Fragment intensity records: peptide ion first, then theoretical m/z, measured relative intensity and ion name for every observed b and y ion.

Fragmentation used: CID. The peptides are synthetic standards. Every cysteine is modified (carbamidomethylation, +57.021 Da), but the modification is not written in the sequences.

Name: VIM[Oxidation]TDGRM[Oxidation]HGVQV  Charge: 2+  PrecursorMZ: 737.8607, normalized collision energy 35
213.160:6 b2;
246.145:30 y2;
345.213:9 y3;
360.195:48 b3;
395.200:3 b7(2+);
402.235:21 y4;
450.229:18 y8(2+);
461.243:11 b4;
468.717:4 b8(2+);
537.247:48 b9(2+);
539.294:58 y5;
558.267:55 y10(2+);
565.758:148 b10(2+);
576.270:73 b5;
615.292:493 b11(2+);
631.784:241 y11(2+);
633.291:25 b6;
679.321:999 b12(2+);
686.329:18 y6;
688.326:244 y12(2+);
789.392:29 b7;
842.430:20 y7;
899.452:189 y8;
936.428:61 b8;
1014.479:49 y9;
1073.487:186 b9;
1115.526:94 y10;
1130.508:30 b10;
1229.577:142 b11;
1262.562:20 y11;
1375.646:1 y12

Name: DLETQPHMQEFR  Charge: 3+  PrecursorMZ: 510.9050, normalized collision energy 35
175.119:15 y1;
226.119:4 y3(2+);
229.118:132 b2;
290.148:5 y4(2+);
322.187:24 y2;
355.668:9 y5(2+);
358.161:63 b3;
411.193:33 b7(2+);
424.198:16 y6(2+);
451.230:14 y3;
459.209:40 b4;
472.724:347 y7(2+);
476.713:11 b8(2+);
536.753:53 y8(2+);
579.289:11 y4;
651.798:999 y10(2+);
684.320:18 b6;
708.340:11 y11(2+);
710.329:7 y5;
821.379:11 b7;
847.388:3 y6;
944.441:7 y7;
952.419:1 b8

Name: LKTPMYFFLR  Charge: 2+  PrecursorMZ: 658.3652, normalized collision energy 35
242.186:274 b2;
286.167:2 b5(2+);
288.203:5 y2;
343.234:207 b3;
373.205:2 y5(2+);
435.271:16 y3;
438.725:3 y6(2+);
440.287:3 b4;
441.233:1 b7(2+);
487.252:38 y7(2+);
537.776:209 y8(2+);
571.309:8 b9(2+);
571.327:8 b5;
582.340:33 y4;
601.823:70 y9(2+);
734.391:11 b6;
745.403:39 y5;
876.444:26 y6;
881.459:10 b7;
973.496:999 y7;
1028.527:6 b8;
1074.544:778 y8;
1141.611:12 b9;
1202.639:1 y9

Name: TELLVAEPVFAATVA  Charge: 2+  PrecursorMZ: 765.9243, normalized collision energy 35
231.098:34 b2;
290.171:36 y3;
344.182:138 b3;
361.208:40 y4;
432.245:81 y5;
457.266:301 b4;
556.334:999 b5;
579.314:164 y6;
627.371:759 b6;
678.382:97 y7;
756.414:983 b7;
775.435:628 y8;
853.467:56 b8;
904.477:683 y9;
952.535:216 b9;
975.515:786 y10;
1074.583:198 y11;
1099.603:183 b10;
1170.641:103 b11;
1187.667:47 y12;
1241.678:163 b12;
1300.751:6 y13;
1342.725:237 b13;
1441.794:3 b14

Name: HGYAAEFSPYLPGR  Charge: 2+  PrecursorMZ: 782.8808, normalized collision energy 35
232.140:6 y2;
329.193:545 y3;
358.151:227 b3;
388.672:4 b7(2+);
395.216:23 y7(2+);
429.188:334 b4;
432.188:18 b8(2+);
442.277:146 y4;
480.714:8 b9(2+);
500.225:287 b5;
533.272:11 y9(2+);
562.246:36 b10(2+);
604.309:26 y11(2+);
605.341:79 y5;
629.268:510 b6;
667.314:60 b12(2+);
702.393:928 y6;
714.351:49 y13(2+);
776.336:204 b7;
789.425:414 y7;
863.368:493 b8;
936.494:999 y8;
960.421:25 b9;
1065.536:669 y9;
1123.484:113 b10;
1136.573:610 y10;
1207.611:782 y11;
1236.568:826 b11;
1333.621:9 b12;
1370.674:685 y12;
1390.643:59 b13;
1427.695:357 y13

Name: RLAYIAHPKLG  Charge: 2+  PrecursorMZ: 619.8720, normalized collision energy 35
189.123:2 y2;
270.192:17 b2;
276.169:4 y5(2+);
309.192:2 b5(2+);
317.218:35 y3;
341.230:13 b3;
368.229:2 y7(2+);
413.240:48 b7(2+);
414.271:344 y4;
461.767:20 b8(2+);
485.279:5 y9(2+);
504.293:20 b4;
525.814:653 b9(2+);
541.821:18 y10(2+);
551.330:18 y5;
582.356:152 b10(2+);
688.414:85 b6;
735.451:11 y7;
825.473:999 b7;
898.515:6 y8;
922.526:11 b8;
969.552:3 y9;
1050.621:8 b9;
1082.636:5 y10

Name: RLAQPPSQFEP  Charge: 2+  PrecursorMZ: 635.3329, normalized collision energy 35
245.113:16 y2;
270.192:5 b2;
332.200:2 b6(2+);
341.230:22 b3;
392.182:17 y3;
439.746:2 b8(2+);
469.288:297 b4;
513.280:53 b9(2+);
520.240:9 y4;
566.341:15 b5;
577.801:999 b10(2+);
607.272:38 y5;
704.325:14 y6;
750.426:19 b7;
801.378:246 y7;
878.484:40 b8;
929.436:21 y8;
1025.553:74 b9;
1113.557:2 y10;
1154.595:276 b10

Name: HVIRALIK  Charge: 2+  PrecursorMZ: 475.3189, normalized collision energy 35
147.113:282 y1;
237.135:267 b2;
260.197:96 y2;
289.182:52 b5(2+);
345.724:220 b6(2+);
350.219:23 b3;
357.255:80 y6(2+);
373.281:78 y3;
402.266:336 b7(2+);
406.789:103 y7(2+);
506.320:70 b4;
577.357:92 b5;
600.419:87 y5;
690.441:244 b6;
713.503:585 y6;
803.525:999 b7;
812.572:184 y7

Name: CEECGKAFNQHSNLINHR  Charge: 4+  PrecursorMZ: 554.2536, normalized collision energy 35
156.593:2 y2(2+);
175.119:67 y1;
180.440:3 y4(3+);
213.614:34 y3(2+);
218.134:11 y5(3+);
270.156:21 y4(2+);
285.159:5 y7(3+);
290.081:120 b2;
312.178:61 y2;
382.639:25 b6(2+);
383.720:42 y6(2+);
411.546:48 y10(3+);
418.157:68 b7(2+);
419.123:107 b3;
426.221:424 y3;
427.236:258 y7(2+);
454.517:167 b11(3+);
483.528:154 b12(3+);
491.691:60 b8(2+);
495.765:201 y8(2+);
521.542:461 b13(3+);
526.946:420 y13(3+);
539.305:442 y4;
545.954:999 y14(3+);
548.713:279 b9(2+);
559.237:5 b14(3+);
559.794:35 y9(2+);
579.154:85 b4;
599.297:324 y15(3+);
616.816:139 y10(2+);
642.311:986 y16(3+);
652.389:170 y5;
680.632:100 b17(3+);
681.272:194 b11(2+);
690.350:126 y11(2+);
724.788:49 b12(2+);
725.869:166 y12(2+);
764.270:54 b6;
766.432:169 y6;
781.809:100 b13(2+);
818.427:53 y14(2+);
835.307:27 b7;
838.351:105 b14(2+);
853.464:131 y7;
894.893:29 b15(2+);
951.915:48 b16(2+);
982.376:3 b8;
990.523:8 y8;
1020.444:5 b17(2+)